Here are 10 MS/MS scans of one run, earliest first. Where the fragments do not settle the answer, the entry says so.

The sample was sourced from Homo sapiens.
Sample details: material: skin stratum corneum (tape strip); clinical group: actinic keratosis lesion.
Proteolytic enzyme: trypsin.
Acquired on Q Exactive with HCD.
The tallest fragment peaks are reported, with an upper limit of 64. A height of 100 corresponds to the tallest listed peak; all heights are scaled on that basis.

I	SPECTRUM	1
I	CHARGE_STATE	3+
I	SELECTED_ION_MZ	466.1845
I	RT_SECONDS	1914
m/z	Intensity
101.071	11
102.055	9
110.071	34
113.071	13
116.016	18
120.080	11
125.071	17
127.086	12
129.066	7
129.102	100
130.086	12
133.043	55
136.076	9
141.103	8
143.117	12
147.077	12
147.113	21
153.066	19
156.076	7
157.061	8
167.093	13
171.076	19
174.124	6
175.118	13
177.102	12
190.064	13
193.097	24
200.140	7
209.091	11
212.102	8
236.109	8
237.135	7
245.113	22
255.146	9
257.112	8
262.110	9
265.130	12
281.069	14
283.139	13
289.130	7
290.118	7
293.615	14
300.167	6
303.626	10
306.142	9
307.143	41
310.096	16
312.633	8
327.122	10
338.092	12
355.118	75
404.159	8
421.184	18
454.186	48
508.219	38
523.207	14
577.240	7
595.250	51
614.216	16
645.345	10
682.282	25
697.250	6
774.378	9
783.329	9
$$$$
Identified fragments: 147.113 [y1 +K], 307.143 [y2 +C(cam)], 421.184 [y3 +N], 508.219 [y4 +S], 595.250 [y5 +S], 682.282 [y6 +S], 783.329 [y7 +T], 355.118 [b2 +(cam)-C(cam)H], 454.186 [b3 +V], 614.216 [b4 +C(cam)], 129.102 [y1-H2O], 130.086 [y1-NH3], 289.130 [y2-H2O], 290.118 [y2-NH3], 404.159 [y3-NH3], 577.240 [y5-H2O], 697.250 [b5-H2O], 190.064 [a1], 327.122 [a2], 110.071 [imm. H], 133.043 [imm. C(cam)]
Proposed sequence: (cam)-C(cam)HVC(cam)TSSSNC(cam)K, probability 0.55; C(cam)H(cam)VC(cam)TSSSNC(cam)K, probability 0.20
Positional isomers that this scan does not fully resolve.
Neutral mass: 1395.532 Da

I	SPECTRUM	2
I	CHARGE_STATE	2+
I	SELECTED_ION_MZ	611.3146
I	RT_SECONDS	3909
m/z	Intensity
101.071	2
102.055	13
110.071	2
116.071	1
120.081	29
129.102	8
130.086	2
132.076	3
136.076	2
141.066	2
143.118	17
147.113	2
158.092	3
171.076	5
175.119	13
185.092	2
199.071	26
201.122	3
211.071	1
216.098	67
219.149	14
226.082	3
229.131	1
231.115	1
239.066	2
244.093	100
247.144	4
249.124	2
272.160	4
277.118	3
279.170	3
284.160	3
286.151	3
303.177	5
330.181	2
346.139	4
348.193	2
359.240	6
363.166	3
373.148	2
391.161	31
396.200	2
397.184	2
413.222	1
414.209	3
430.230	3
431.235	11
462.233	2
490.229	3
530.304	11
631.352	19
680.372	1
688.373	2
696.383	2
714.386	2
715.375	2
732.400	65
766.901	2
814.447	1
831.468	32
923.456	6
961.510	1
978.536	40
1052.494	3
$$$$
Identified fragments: 175.119 [y1 +R], 303.177 [y2 +Q], 431.235 [y3 +Q], 530.304 [y4 +V], 631.352 [y5 +T], 732.400 [y6 +T], 831.468 [y7 +V], 978.536 [y8 +F], 244.093 [b2 +(cam)-GE], 391.161 [b3 +F], 490.229 [b4 +V], 158.092 [y1-NH3], 286.151 [y2-NH3], 413.222 [y3-H2O], 414.209 [y3-NH3], 714.386 [y6-H2O], 715.375 [y6-NH3], 814.447 [y7-NH3], 961.510 [y8-NH3], 226.082 [b2-H2O], 373.148 [b3-H2O], 216.098 [a2], 363.166 [a3], 462.233 [a4], 201.122 [int. VT], 219.149 [int. FV-CO], 247.144 [int. FV], 249.124 [int. EF-CO], 277.118 [int. EF], 330.181 [int. FVT-H2O], 348.193 [int. FVT], 430.230 [int. TTVQ], 101.071 [imm. Q], 102.055 [imm. E], 120.081 [imm. F]
Proposed sequence: (cam)-GEFVTTVQQR, probability 0.55; GE(cam)FVTTVQQR, probability 0.15
Positional isomers that this scan does not fully resolve.
Neutral mass: 1220.615 Da

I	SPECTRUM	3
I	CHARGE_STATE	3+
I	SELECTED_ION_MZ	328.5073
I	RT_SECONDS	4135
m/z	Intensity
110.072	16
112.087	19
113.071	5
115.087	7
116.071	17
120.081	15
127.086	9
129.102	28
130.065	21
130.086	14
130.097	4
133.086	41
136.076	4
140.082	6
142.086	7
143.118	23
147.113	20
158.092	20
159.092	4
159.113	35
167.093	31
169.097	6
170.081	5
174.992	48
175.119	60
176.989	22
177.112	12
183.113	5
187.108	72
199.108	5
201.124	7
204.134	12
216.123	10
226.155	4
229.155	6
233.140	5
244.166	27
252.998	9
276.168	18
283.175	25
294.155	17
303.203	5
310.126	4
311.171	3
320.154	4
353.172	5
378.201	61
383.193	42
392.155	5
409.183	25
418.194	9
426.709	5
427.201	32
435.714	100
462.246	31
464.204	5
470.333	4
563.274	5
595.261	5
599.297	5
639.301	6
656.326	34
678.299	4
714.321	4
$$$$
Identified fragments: 175.119 [y1 +R], 276.168 [y2 +T], 462.246 [y3 +W], 656.326 [y4 +H(cam)], 378.201 [y5²⁺ +V], 435.714 [y6²⁺ +D], 158.092 [y1-NH3], 639.301 [y4-NH3], 320.154 [y4-NH3²⁺], 426.709 [y6-H2O²⁺], 427.201 [y6-NH3²⁺], 201.124 [a2], 409.183 [int. DVH(cam)], 595.261 [int. DVH(cam)W], 110.072 [imm. H], 112.087 [imm. R-NH3], 159.092 [imm. W]
Proposed sequence: IDVH(cam)WTR, probability 0.75
Neutral mass: 982.500 Da

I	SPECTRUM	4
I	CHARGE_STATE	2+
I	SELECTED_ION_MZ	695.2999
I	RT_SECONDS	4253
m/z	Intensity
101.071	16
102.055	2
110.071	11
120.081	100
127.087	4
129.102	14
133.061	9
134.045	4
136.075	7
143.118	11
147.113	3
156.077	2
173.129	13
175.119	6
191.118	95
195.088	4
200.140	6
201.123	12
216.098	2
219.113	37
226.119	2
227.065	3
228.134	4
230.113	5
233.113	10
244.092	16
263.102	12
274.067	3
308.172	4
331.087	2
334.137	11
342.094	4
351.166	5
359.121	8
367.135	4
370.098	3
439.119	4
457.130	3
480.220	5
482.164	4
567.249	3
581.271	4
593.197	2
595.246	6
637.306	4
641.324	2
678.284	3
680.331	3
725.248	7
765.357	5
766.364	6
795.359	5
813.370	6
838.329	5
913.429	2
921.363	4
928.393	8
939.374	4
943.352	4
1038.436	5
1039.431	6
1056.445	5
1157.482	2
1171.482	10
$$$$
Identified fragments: 134.045 [y1 +D], 233.113 [y2 +V], 641.324 [y6], 813.370 [y8 +GD], 928.393 [y9 +D], 1171.482 [y11 +DQ], 219.113 [b2 +AF], 334.137 [b3 +D], 943.352 [b9], 1056.445 [b10 +I], 1157.482 [b11 +T], 795.359 [y8-H2O], 1038.436 [b10-H2O], 191.118 [a2], 173.129 [int. TV-CO], 195.088 [int. GH], 201.123 [int. TV], 216.098 [int. DQ-CO], 244.092 [int. DQ], 263.102 [int. FD], 308.172 [int. GHI], 359.121 [int. DQD], 367.135 [int. GDGH], 101.071 [imm. Q], 110.071 [imm. H], 120.081 [imm. F], 1039.431 [b10-H2O iso1]
Proposed sequence: AFDQDGDGHITVD, probability 0.99
Error: +0.6 ppm; Neutral mass: 1388.585 Da

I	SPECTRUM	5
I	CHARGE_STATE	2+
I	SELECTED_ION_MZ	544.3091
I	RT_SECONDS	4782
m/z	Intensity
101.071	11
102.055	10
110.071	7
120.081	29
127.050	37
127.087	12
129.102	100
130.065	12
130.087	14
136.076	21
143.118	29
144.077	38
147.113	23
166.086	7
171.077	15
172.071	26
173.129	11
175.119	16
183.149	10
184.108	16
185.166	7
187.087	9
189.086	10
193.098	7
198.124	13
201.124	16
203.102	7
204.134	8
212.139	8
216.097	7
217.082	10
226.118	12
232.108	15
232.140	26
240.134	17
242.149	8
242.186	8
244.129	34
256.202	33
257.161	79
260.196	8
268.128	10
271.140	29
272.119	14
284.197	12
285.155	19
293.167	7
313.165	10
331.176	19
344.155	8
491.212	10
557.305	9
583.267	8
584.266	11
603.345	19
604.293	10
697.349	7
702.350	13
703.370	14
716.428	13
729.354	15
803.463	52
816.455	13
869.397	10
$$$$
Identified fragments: 147.113 [y1 +K], 260.196 [y2 +L], 603.345 [y5 +SQQ], 716.428 [y6 +L], 803.463 [y7 +S], 172.071 [b1 +(cam)-N], 285.155 [b2 +L], 129.102 [y1-H2O], 130.087 [y1-NH3], 242.186 [y2-H2O], 293.167 [y5-H2O²⁺], 268.128 [b2-NH3], 144.077 [a1], 257.161 [a2], 344.155 [int. SQQ], 101.071 [imm. Q]
Proposed sequence: (cam)-NLSLSQQLK, probability 0.80
Neutral mass: 1086.604 Da

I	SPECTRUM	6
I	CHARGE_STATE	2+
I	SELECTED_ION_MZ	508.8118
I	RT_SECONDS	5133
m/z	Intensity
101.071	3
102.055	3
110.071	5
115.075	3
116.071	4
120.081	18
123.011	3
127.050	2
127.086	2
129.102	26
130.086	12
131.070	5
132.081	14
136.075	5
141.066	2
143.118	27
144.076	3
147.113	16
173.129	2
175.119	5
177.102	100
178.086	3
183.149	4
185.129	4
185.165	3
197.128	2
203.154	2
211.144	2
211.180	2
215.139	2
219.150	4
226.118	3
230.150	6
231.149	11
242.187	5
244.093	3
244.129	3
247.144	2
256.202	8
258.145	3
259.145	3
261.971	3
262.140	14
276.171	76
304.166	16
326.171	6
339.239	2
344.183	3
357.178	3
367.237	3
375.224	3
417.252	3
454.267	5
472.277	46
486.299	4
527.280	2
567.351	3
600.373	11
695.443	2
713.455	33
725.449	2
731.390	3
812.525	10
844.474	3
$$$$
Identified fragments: 147.113 [y1 +K], 262.140 [y2 +D], 375.224 [y3 +I], 472.277 [y4 +P], 600.373 [y5 +K], 713.455 [y6 +I], 812.525 [y7 +V], 304.166 [b2 +(cam)-FV], 417.252 [b3 +I], 129.102 [y1-H2O], 130.086 [y1-NH3], 244.129 [y2-H2O], 454.267 [y4-H2O], 695.443 [y6-H2O], 177.102 [a1], 276.171 [a2], 183.149 [int. PI-CO], 211.144 [int. PI], 242.187 [int. IK], 326.171 [int. PID], 339.239 [int. IKP], 120.081 [imm. F]
Proposed sequence: (cam)-FVIKPIDK, probability 0.90
Error: +2.4 ppm; Neutral mass: 1015.609 Da

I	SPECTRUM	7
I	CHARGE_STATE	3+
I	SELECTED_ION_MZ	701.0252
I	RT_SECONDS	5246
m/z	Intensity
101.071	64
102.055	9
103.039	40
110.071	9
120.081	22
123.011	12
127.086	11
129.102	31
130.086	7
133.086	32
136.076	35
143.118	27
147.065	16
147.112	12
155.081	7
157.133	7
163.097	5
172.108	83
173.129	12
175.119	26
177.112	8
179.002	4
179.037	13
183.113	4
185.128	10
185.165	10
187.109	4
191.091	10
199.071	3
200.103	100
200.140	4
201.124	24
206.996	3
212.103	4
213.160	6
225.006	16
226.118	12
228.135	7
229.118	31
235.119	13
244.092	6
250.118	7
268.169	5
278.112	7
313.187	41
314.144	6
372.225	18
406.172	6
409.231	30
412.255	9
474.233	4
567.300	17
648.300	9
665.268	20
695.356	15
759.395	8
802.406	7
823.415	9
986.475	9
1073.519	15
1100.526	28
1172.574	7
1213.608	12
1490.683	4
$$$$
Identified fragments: 175.119 [y1 +R], 409.231 [y3 +PH], 567.300 [y5 +GT], 695.356 [y6 +Q], 823.415 [y7 +Q], 986.475 [y8 +Y], 1100.526 [y9 +N], 1213.608 [y10 +I], 200.103 [b2 +(cam)-AA], 313.187 [b3 +L], 412.255 [b4 +V], 101.071 [a1], 172.108 [a2], 157.133 [int. AL-CO], 185.128 [int. AL], 185.165 [int. LV-CO], 200.140 [int. IN-CO], 213.160 [int. LV], 228.135 [int. IN], 235.119 [int. PH], 250.118 [int. NY-CO], 278.112 [int. NY], 314.144 [int. AQN], 406.172 [int. QNY], 110.071 [imm. H], 136.076 [imm. Y]
Proposed sequence: (cam)-AALVAQNYINYQQGTPHR, probability 0.70
Neutral mass: 2100.054 Da

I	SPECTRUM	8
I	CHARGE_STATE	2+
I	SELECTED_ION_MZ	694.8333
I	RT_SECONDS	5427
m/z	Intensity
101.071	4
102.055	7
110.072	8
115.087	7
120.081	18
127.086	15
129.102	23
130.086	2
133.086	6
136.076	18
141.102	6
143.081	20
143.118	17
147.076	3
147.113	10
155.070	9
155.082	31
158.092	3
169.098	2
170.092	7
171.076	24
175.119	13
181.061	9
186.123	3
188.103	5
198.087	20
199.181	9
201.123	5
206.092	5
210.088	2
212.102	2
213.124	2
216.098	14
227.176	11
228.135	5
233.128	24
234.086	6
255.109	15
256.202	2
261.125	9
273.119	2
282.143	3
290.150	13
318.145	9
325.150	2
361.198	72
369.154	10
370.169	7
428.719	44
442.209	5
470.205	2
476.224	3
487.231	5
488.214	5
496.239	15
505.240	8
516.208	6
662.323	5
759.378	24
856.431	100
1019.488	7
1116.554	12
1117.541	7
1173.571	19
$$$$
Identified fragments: 175.119 [y1 +R], 361.198 [y2 +W], 476.224 [y3 +D], 662.323 [y5 +SV], 759.378 [y6 +P], 856.431 [y7 +P], 428.719 [y7²⁺], 1019.488 [y8 +Y], 1116.554 [y9 +P], 1173.571 [y10 +G], 216.098 [b2 +(cam)-GT], 273.119 [b3 +G], 370.169 [b4 +P], 158.092 [y1-NH3], 198.087 [b2-H2O], 255.109 [b3-H2O], 188.103 [a2], 127.086 [int. GP-CO], 155.082 [int. GP], 233.128 [int. PY-CO], 261.125 [int. PY], 282.143 [int. PPS], 318.145 [int. GPY], 488.214 [int. SVDW], 496.239 [int. PPSVD], 136.076 [imm. Y]
Proposed sequence: (cam)-GTGPYPPSVDWR, probability 0.65
Neutral mass: 1387.652 Da

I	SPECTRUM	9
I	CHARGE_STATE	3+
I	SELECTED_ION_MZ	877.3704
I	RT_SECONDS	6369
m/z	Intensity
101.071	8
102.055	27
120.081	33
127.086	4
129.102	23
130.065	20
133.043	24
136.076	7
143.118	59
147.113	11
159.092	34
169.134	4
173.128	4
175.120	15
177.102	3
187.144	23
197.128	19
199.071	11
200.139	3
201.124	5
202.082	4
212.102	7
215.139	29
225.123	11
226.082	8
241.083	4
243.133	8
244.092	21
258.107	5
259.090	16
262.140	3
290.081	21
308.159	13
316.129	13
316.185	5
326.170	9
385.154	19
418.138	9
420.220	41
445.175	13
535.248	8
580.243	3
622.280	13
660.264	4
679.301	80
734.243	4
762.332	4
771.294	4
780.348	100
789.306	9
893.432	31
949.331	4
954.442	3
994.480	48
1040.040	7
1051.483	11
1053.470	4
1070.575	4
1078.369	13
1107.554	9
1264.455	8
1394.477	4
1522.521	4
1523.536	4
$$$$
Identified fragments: 175.120 [y1 +R], 420.220 [y4 +GST], 535.248 [y5 +D], 622.280 [y6 +S], 679.301 [y7 +G], 780.348 [y8 +T], 893.432 [y9 +I], 994.480 [y10 +T], 1107.554 [y11 +I], 243.133 [b2 +EL], 660.264 [b5 +C(cam)EQ], 789.306 [b6 +E], 949.331 [b7 +C(cam)], 1078.369 [b8 +E], 1264.455 [b9 +W], 1522.521 [b11 +EE], 762.332 [y8-H2O], 225.123 [b2-H2O], 385.154 [b3-H2O], 771.294 [b6-H2O], 102.055 [a1], 215.139 [a2], 241.083 [int. EE-H2O], 258.107 [int. EQ], 259.090 [int. EE], 290.081 [int. C(cam)E], 316.129 [int. EW], 316.185 [int. TIT], 418.138 [int. C(cam)EQ], 445.175 [int. EWE], 101.071 [imm. Q], 133.043 [imm. C(cam)], 159.092 [imm. W], 1523.536 [b11 iso1]
Proposed sequence: ELC(cam)EQEC(cam)EWEEITITGSDGSTR as its M+1 isotope, probability 0.99
Neutral mass: 2629.089 Da (M+1 peak)

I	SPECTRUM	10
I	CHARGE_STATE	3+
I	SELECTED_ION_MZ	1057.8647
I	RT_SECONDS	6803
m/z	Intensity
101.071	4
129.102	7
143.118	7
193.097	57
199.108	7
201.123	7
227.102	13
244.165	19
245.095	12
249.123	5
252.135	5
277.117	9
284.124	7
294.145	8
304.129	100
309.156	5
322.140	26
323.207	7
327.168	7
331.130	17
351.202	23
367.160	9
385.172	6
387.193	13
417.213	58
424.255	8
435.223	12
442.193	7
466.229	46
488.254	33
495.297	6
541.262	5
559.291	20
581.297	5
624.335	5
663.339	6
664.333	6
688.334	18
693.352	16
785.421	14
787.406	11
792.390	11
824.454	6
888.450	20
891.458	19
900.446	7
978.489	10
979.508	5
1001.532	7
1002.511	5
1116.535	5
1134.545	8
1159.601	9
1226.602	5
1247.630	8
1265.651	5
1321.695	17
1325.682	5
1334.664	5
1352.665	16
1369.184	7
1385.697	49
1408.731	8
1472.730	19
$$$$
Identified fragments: 244.165 [y2 +PK], 488.254 [y4 +PM(ox)], 559.291 [y5 +A], 688.334 [y6 +E], 787.406 [y7 +V], 888.450 [y8 +T], 1001.532 [y9 +L], 1159.601 [y11 +GT], 1385.697 [y13 +PE], 693.352 [y13²⁺], 1472.730 [y14 +S], 1369.184 [y27²⁺], 322.140 [b2 +(cam)-YT], 435.223 [b3 +L], 785.421 [b7], 900.446 [b8 +D], 1226.602 [b11 +PTQ], 1325.682 [b12 +V], 129.102 [y1-H2O], 424.255 [y4-CH4SO], 624.335 [y6-CH4SO], 824.454 [y8-CH4SO], 1321.695 [y13-CH4SO], 1408.731 [y14-CH4SO], 304.129 [b2-H2O], 417.213 [b3-H2O], 193.097 [a1], 294.145 [a2], 199.108 [int. PT], 201.123 [int. SL], 227.102 [int. PE], 245.095 [int. PM(ox)], 252.135 [int. PPG], 284.124 [int. PEG], 309.156 [int. PTQ-H2O], 327.168 [int. PTQ], 351.202 [int. PPGV], 385.172 [int. PEGT], 442.193 [int. DPTQ], 466.229 [int. PPGVD], 101.071 [imm. Q]
Proposed sequence: (cam)-YTLPPGVDPTQVSSSLSPEGTLTVEAPM(ox)PK, probability 0.70
Neutral mass: 3170.572 Da